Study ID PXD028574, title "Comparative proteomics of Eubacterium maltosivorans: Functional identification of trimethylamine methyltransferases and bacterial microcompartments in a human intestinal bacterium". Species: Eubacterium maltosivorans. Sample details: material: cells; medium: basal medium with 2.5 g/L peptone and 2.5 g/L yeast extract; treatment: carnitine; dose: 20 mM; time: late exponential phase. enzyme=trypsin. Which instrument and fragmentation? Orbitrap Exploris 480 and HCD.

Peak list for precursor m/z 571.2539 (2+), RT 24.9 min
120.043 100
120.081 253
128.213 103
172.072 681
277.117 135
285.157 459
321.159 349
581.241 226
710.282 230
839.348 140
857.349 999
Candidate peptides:
- NGIFEEMC[Propionamide]K: more likely than not
Observed mass: 1140.493 Da
Annotation: 857.349: y6, 172.072: b2, 285.157: b3, 321.159: y2, 120.081: immonium F, 710.282: y5, 581.241: y4, 839.348: y6-H2O, 277.117: int FE